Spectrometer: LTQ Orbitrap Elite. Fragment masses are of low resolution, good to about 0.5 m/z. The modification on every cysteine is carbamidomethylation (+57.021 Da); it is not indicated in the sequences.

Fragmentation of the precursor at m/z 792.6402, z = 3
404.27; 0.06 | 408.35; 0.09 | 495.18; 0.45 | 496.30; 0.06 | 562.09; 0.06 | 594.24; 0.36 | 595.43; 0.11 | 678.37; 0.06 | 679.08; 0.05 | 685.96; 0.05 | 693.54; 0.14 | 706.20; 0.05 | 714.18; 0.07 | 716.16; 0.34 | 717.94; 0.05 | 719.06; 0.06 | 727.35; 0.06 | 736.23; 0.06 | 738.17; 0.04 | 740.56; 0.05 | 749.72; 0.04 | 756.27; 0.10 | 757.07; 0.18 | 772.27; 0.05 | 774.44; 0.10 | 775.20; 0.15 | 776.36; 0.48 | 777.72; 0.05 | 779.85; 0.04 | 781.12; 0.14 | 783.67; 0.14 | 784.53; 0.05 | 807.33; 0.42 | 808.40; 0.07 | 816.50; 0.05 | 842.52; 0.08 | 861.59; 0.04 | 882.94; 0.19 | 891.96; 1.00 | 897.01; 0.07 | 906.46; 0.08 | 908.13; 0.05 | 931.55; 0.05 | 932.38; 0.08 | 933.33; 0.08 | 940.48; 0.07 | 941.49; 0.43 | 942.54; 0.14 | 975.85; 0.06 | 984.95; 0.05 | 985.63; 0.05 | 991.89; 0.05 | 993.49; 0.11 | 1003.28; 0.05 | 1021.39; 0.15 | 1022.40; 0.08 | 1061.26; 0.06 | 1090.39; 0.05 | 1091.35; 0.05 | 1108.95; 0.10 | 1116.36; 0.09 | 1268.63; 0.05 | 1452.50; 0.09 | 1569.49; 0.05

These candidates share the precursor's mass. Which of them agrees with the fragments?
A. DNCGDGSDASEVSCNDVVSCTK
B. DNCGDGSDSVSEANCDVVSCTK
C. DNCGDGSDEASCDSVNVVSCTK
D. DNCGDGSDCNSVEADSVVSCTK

C = DNCGDGSDEASCDSVNVVSCTK.

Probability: 0.99
Fragment ions:
- y7++, 404.27
- y3+, 408.35
- y4+, 495.18
- y4+ isotope, 496.30
- b5+, 562.09
- y5+, 594.24
- y5+ isotope, 595.43
- y12++, 678.37
- y6+, 693.54
- b7+, 706.20
- b15-H2O++, 776.36
- y7+, 807.33
- y7+ isotope, 808.40
- b16++, 842.52
- b17-H2O++, 882.94
- b17++, 891.96
- y8+, 906.46
- y17++, 908.13
- b18-H2O++ or b9-H2O+, 932.38
- b18++, 941.49
- b19-H2O++, 975.85
- y9+, 993.49
- b10-H2O+, 1003.28
- b10+, 1021.39
- b10+ isotope, 1022.40
- y11+, 1268.63
- b14-H2O+, 1452.50
- b15+, 1569.49